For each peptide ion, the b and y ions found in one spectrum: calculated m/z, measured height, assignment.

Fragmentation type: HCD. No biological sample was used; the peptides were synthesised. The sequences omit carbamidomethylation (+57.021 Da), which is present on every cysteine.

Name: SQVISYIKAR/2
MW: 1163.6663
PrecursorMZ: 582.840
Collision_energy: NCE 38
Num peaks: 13
175.119 120 y1
216.098 999 b2
246.156 40 y2
315.166 210 b3
325.703 10 y5 2+
369.219 30 y6 2+
374.251 60 y3
425.761 20 y7 2+
487.335 70 y4
650.398 100 y5
737.430 430 y6
850.515 350 y7
949.583 220 y8

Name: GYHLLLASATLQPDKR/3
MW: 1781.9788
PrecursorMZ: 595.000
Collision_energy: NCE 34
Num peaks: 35
175.119 200 y1
258.150 110 y4 2+
303.214 999 y2
322.180 10 y5 2+
358.151 410 b3
378.722 30 y6 2+
384.724 10 b7 2+
418.241 60 y3
428.240 30 b8 2+
429.246 60 y7 2+
463.758 20 b9 2+
464.764 30 y8 2+
471.235 220 b4
508.280 60 y9 2+
514.282 40 b10 2+
515.294 819 y4
543.799 60 y10 2+
584.319 210 b5
600.341 70 y11 2+
643.352 350 y5
656.883 60 y12 2+
697.403 200 b6
713.425 50 y13 2+
756.436 250 y6
768.440 200 b7
781.954 10 y14 2+
855.472 100 b8
857.484 190 y7
926.509 50 b9
928.521 70 y8
1015.553 110 y9
1027.557 70 b10
1086.590 90 y10
1199.674 30 y11
1312.758 20 y12

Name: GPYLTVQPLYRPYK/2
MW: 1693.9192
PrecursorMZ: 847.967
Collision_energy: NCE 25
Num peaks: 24
147.113 30 y1
155.081 60 b2
318.145 280 b3
407.229 110 y3
431.229 180 b4
532.277 160 b5
563.330 130 y4
631.345 150 b6
632.856 50 y10 2+
689.398 190 y11 2+
726.393 50 y5
759.404 170 b7
770.930 40 y12 2+
839.477 280 y6
936.530 999 y7
969.540 30 b9
1064.589 559 y8
1132.604 60 b10
1163.657 300 y9
1264.705 460 y10
1288.705 100 b11
1377.789 100 y11
1540.852 40 y12
1548.821 30 b13

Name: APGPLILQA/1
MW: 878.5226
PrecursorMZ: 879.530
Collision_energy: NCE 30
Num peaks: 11
169.097 90 b2
218.114 60 y2
226.119 80 b3
331.198 80 y3
436.255 430 b5
549.340 999 b6
654.419 170 y6
662.424 460 b7
711.440 80 y7
790.482 330 b8
808.493 250 y8

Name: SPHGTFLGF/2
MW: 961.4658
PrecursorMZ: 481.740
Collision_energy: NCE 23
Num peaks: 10
166.086 629 y1
223.108 999 y2
322.151 20 b3
336.192 70 y3
370.690 30 b7 2+
399.201 50 b8 2+
480.220 30 b5
627.289 130 b6
740.373 529 b7
797.394 370 b8

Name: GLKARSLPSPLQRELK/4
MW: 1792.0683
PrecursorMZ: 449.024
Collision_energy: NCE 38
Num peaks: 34
147.113 679 y1
171.113 240 b2
225.138 20 y5 3+
260.197 370 y2
263.677 110 b5 2+
307.193 100 b6 2+
337.203 30 y5 2+
356.545 20 y9 3+
363.735 280 b7 2+
370.245 60 b4
389.239 30 y3
393.745 60 y6 2+
394.240 30 y10 3+
412.261 210 b8 2+
442.272 999 y7 2+
455.777 390 b9 2+
485.788 250 y8 2+
498.963 170 y13 3+
504.303 40 b10 2+
526.346 60 b5
534.314 160 y9 2+
541.662 210 y14 3+
545.341 240 y4
613.378 190 b6
673.399 809 y5
702.925 30 b13 2+
726.462 290 b7
747.941 130 y13 2+
767.447 20 b14 2+
786.483 549 y6
883.536 919 y7
910.547 50 b9
970.568 230 y8
1067.621 50 y9

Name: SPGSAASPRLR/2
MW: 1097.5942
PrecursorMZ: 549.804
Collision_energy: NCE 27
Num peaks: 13
175.119 699 y1
242.114 260 b3
329.146 160 b4
400.183 200 b5
429.251 230 y8 2+
457.762 789 y9 2+
471.220 140 b6
506.288 999 y10 2+
628.389 350 y5
699.426 280 y6
770.463 150 y7
914.517 360 y9
924.490 529 b10

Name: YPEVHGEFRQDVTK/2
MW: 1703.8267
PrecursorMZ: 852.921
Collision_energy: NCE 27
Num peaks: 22
147.113 50 y1
248.160 230 y2
261.123 80 b2
347.229 270 y3
390.166 340 b3
489.234 310 b4
608.807 300 y10 2+
626.293 390 b5
658.341 460 y11 2+
679.810 300 b11 2+
722.863 549 y12 2+
729.344 519 b12 2+
771.389 999 y13 2+
779.868 619 b13 2+
812.357 80 b7
893.484 220 y7
1079.548 789 y9
1216.607 939 y10
1315.675 120 y11
1358.612 120 b11
1444.718 80 y12
1457.681 120 b12

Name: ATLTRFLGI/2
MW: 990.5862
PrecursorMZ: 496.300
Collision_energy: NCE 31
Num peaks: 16
132.102 210 y1
173.092 320 b2
189.123 450 y2
272.166 20 b5 2+
302.207 50 y3
345.700 10 b6 2+
410.258 90 y7 2+
460.782 10 y8 2+
543.325 90 b5
605.377 130 y5
690.393 180 b6
706.425 789 y6
803.477 320 b7
819.509 999 y7
860.499 230 b8
920.556 80 y8

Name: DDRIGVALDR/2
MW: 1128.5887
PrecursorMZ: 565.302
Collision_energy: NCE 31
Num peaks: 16
175.119 340 y1
231.061 20 b2
290.146 20 y2
387.162 50 b3
403.230 10 y3
450.275 430 y8 2+
474.267 40 y4
500.246 20 b4
507.788 999 y9 2+
573.336 20 y5
630.357 130 y6
656.336 30 b6
727.373 40 b7
743.441 90 y7
840.457 60 b8
955.484 180 b9

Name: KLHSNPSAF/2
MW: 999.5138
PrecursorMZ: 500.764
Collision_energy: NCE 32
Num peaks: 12
166.086 819 y1
237.123 300 y2
339.190 130 b6 2+
379.245 120 b3
382.706 320 b7 2+
418.225 180 b8 2+
421.208 150 y4
436.717 999 y8 2+
466.277 70 b4
580.320 220 b5
764.405 250 b7
835.442 370 b8

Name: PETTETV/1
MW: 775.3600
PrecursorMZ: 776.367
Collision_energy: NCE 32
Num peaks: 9
118.086 50 y1
219.134 180 y2
227.103 989 b2
328.150 999 b3
348.177 70 y3
429.198 280 b4
550.272 60 y5
558.241 470 b5
659.288 230 b6

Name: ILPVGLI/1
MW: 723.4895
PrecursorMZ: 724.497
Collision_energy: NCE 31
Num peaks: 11
132.102 20 y1
227.175 110 b2
245.186 30 y2
302.207 50 y3
324.228 120 b3
401.276 30 y4
423.297 20 b4
480.318 280 b5
498.329 999 y5
593.402 70 b6
611.413 50 y6

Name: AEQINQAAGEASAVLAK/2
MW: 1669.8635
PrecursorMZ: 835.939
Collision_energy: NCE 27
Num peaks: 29
147.113 90 y1
201.087 190 b2
218.150 190 y2
329.146 999 b3
331.234 310 y3
430.302 100 y4
442.230 220 b4
501.340 80 y5
556.273 140 b5
588.372 130 y6
659.409 200 y7
671.870 20 y14 2+
684.331 200 b6
735.899 140 y15 2+
755.368 190 b7
788.451 80 y8
826.405 120 b8
845.473 809 y9
883.427 20 b9
916.510 889 y10
987.547 849 y11
1012.469 80 b10
1083.506 10 b11
1115.605 310 y12
1229.648 869 y13
1241.576 40 b13
1340.644 40 b14
1342.733 250 y14
1453.728 30 b15